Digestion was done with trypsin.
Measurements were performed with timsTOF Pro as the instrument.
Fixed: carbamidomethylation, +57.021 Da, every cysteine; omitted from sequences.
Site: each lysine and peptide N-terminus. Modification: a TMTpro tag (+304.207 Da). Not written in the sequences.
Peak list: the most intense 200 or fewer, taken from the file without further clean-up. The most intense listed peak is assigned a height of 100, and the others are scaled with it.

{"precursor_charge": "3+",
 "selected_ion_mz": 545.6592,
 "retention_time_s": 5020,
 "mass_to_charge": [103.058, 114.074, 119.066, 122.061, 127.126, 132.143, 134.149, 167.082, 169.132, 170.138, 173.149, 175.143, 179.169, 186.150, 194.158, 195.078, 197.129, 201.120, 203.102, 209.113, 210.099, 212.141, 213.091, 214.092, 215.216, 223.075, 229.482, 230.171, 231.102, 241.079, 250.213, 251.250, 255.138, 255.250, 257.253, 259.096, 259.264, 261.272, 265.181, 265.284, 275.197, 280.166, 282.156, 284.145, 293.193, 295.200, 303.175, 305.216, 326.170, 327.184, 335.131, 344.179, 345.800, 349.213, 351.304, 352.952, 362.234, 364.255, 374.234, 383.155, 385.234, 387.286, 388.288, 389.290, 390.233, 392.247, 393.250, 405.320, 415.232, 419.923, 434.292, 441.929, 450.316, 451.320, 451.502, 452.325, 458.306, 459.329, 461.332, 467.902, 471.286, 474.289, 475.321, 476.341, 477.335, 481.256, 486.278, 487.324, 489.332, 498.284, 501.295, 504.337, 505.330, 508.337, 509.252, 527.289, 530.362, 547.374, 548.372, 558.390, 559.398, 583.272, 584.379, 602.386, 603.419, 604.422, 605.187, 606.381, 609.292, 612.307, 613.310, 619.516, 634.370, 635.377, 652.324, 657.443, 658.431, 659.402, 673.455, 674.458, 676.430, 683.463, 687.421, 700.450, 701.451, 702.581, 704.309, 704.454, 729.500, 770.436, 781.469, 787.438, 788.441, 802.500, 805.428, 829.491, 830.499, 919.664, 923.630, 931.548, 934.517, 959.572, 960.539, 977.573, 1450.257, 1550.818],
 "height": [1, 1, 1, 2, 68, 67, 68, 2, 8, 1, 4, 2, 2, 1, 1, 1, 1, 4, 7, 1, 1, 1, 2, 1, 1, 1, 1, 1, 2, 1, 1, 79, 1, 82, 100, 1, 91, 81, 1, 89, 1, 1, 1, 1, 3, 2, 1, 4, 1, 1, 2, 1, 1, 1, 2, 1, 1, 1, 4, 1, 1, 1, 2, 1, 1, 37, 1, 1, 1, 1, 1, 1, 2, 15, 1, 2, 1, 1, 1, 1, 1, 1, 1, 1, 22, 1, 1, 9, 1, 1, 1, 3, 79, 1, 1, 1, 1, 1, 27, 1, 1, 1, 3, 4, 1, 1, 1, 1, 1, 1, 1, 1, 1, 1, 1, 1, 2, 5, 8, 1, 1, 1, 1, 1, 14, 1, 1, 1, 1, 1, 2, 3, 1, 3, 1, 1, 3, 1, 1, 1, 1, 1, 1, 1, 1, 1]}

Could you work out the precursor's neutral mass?
The neutral mass is 1633.956 Da, from (m/z − 1.00728) × 3.

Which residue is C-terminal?
Lysine, i.e. K.

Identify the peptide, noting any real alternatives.
SLPVEEQPK [secure]

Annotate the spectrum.
451.32  y1+
548.37  y2+
676.43  y3+
934.52  y5+
392.25  b1+
505.33  b2+
602.39  b3+
701.45  b4+
830.50  b5+
434.29  y1-NH3+
530.36  y2-H2O+
659.40  y3-NH3+
487.32  b2-H2O+
364.26  a1+
477.34  a2+
673.46  a4+
802.50  a5+
326.17  internal PVE
583.27  internal PVEEQ
305.22  intact tag
127.13  tag reporter
132.14  tag reporter
134.15  tag reporter
393.25  b1+ iso1
452.33  y1+ iso1
674.46  a4+ iso1